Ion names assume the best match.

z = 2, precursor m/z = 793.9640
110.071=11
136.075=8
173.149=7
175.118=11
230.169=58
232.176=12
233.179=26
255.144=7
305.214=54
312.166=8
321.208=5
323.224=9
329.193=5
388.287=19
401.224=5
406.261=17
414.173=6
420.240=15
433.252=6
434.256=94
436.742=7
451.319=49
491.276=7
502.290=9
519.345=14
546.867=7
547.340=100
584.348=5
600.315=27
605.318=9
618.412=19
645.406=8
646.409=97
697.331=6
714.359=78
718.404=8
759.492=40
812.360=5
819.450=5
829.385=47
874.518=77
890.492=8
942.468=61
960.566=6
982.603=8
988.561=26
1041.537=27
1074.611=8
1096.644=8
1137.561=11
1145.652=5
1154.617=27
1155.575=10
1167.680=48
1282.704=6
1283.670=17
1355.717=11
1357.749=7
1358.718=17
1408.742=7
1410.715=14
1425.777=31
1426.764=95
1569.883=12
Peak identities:
y1 175.118
y3 329.193
y6 584.348
y10 982.603
y11 1096.644
y12 1167.680
b1 420.240
b2 491.276
b3 605.318
b4 718.404
b5 819.450
b6 890.492
b8 1074.611
b9 1145.652
y2-NH3 255.144
y3-NH3 312.166
whole tag 305.214
Best hit: [+304.2071]-DANLTALAAIGPR
Match confidence: strong, 90%
Mods: a TMTpro tag on the N-terminus
Elemental formula: C63[13C]7H120N18[15N]2O21
Calculated mass: 1585.9112 Da

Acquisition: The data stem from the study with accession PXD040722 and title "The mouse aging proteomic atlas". The sample analysed here came from Mus musculus. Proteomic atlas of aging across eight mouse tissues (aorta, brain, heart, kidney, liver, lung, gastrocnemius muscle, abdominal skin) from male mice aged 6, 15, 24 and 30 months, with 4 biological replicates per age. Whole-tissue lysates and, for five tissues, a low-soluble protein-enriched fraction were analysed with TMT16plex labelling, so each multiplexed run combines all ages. Proteins were digested with trypsin. Acquired on Orbitrap Fusion Lumos.